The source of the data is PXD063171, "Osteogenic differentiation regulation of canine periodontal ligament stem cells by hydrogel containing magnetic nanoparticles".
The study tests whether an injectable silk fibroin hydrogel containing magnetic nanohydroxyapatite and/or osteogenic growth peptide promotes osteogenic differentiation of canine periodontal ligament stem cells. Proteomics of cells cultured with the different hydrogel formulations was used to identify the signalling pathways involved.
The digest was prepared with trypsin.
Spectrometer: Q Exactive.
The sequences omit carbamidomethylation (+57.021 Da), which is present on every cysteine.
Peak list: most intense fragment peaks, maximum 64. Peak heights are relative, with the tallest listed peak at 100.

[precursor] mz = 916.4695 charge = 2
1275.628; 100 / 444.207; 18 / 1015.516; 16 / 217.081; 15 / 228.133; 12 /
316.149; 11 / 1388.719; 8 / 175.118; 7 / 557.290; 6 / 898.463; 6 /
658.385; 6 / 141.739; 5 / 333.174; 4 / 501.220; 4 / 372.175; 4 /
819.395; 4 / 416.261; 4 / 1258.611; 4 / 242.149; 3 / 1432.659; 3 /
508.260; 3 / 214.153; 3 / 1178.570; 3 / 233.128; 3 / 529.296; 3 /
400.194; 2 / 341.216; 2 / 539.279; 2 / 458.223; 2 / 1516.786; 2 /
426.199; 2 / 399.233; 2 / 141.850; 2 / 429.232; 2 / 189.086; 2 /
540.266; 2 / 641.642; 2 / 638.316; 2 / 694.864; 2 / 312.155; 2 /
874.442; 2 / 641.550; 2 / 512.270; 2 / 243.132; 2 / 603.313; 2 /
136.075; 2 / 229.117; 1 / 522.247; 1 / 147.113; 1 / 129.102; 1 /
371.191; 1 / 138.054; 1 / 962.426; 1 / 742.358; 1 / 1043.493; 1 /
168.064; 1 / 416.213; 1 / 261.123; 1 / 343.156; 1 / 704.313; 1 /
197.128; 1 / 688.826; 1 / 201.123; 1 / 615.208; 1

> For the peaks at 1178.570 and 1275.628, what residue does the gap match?
The gap amounts to 97.058; the matching residue is proline (P) at residue mass 97.053.

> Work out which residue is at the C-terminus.
Arginine [R].

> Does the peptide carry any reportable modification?
No modifications to list.

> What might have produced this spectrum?
SEVQIPYPVSENSQVR
Confidence: very likely

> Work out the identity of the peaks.
136.08 Y immonium, 175.12 y1, 189.09 a2, 197.13 internal PV, 201.12 internal EV-CO, 214.15 internal QI-CO, 217.08 b2, 228.13 internal VQ, 229.12 internal EV, 233.13 internal PY-CO, 242.15 internal QI, 261.12 internal PY, 316.15 b3, 341.22 internal VQI, 416.21 a4, 426.20 b4-H2O, 444.21 b4, 508.26 y9++, 529.30 a5, 539.28 b5-H2O, 540.27 b5-NH3, 557.29 b5, 603.31 y5, 638.32 y11++, 694.86 y12++, 819.40 y7, 1015.52 y9, 1178.57 y10, 1258.61 y11-NH3, 1275.63 y11, 1388.72 y12, 1516.79 y13

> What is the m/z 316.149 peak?
That peak, m/z 316.149, is b3: the first 3 residues (SEV), charge 1+.

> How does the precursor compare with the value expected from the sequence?
Error +7.2 ppm vs. calculated m/z 916.4629.